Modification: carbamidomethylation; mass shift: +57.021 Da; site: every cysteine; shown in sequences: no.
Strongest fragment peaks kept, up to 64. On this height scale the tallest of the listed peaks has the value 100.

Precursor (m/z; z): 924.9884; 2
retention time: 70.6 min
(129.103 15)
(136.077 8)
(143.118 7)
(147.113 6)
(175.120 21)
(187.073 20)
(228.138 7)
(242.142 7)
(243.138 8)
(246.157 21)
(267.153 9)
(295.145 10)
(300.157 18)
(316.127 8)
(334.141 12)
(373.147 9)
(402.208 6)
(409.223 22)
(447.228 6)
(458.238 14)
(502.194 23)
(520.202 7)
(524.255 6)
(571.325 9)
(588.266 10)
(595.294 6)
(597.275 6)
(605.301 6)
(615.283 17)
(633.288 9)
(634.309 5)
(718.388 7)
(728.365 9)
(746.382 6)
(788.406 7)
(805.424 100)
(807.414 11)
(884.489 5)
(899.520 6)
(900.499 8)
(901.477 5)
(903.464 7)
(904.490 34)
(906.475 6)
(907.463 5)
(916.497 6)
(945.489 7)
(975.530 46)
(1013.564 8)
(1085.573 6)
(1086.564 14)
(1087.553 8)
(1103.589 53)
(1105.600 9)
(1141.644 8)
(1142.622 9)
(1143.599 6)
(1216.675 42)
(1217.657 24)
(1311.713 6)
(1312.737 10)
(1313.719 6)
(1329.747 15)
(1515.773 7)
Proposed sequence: Q(+0.98)GFGELLQAVPLADSFR (prob. 0.99)
Calculated monoisotopic mass: 1847.9418 Da
Backbone bonds with an ion: 12 of 16
Protein match: DNA repair nuclease/redox regulator APEX1 (APEX1, P27695)
Organism: Homo sapiens
Observed mass: 1847.962 Da
Residues the ladder does not order: Q1-G2, G4-E5, P11-L12, S15-F16
Fragment annotation:
175.120 → y1
187.073 → b2
300.157 → GEL internal
316.127 → b3-H2O
334.141 → b3
373.147 → b4-H2O
409.223 → y3
447.228 → FGEL internal
502.194 → b5-H2O
520.202 → b5
524.255 → y4
595.294 → y5
615.283 → b6-H2O
633.288 → b6
728.365 → b7-H2O
746.382 → b7
788.406 → y7-NH3
805.424 → y7
904.490 → y8
975.530 → y9
1085.573 → y10-H2O
1086.564 → y10-NH3
1103.589 → y10
1216.675 → y11
1312.737 → y12-NH3
1329.747 → y12

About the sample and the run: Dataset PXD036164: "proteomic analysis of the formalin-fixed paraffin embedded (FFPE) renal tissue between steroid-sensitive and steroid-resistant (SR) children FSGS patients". Material from Homo sapiens was analysed. Recorded for this sample: material: kidney biopsy, formalin-fixed paraffin-embedded; clinical group: focal segmental glomerulosclerosis (children). The digestion used trypsin. Data were collected with HCD fragmentation on Q Exactive HF.